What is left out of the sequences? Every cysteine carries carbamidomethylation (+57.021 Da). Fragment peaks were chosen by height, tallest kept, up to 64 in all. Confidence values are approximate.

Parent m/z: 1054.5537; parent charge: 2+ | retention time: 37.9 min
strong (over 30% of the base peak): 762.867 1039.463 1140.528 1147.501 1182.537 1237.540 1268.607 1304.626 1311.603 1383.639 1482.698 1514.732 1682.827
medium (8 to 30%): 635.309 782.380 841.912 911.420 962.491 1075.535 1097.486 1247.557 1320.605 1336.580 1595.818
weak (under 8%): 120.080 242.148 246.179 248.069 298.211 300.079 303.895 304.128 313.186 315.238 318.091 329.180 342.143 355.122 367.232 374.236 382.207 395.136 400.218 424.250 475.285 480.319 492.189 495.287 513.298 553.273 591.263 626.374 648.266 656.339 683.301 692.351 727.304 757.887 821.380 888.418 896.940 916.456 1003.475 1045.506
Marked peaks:
m/z 246.18: y2
m/z 374.24: y4
m/z 475.29: y5
m/z 635.31: y6
m/z 782.38: y7
m/z 911.42: y8
m/z 1039.46: y9
m/z 1140.53: y10
m/z 1268.61: y11
m/z 1383.64: y12
m/z 1482.70: y13
m/z 1595.82: y14
m/z 1682.83: y15
m/z 841.91: y15++
m/z 962.49: y17++
m/z 298.21: b3
m/z 513.30: b5
m/z 626.37: b6
m/z 896.94: y16-H2O++
m/z 495.29: b5-H2O
m/z 242.15: int LQ
m/z 313.19: int ALQ
m/z 329.18: int LQS
m/z 400.22: int ALQS
m/z 120.08: imm. F
Best candidate: IALQSLVDKTQEFCTGAVK
Confidence in the match: 0.99
Modifications: only the fixed ones; Theoretical neutral mass: 2107.0983 Da; Precursor mass error: -2.6 ppm; Neutral mass: 2107.093 Da; Residues the ladder does not order: I1-A2, G16-A17, V18-K19

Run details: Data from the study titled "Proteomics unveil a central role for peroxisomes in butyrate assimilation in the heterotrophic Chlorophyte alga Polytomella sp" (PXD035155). This sample is of Polytomella sp. SAG 198.80 origin. Sample details: strain: SAG 198.80; material: cells; medium: HAP medium with acetate (1 gC/L); time: exponential growth phase. Digest: trypsin. Instrument used: Q Exactive HF.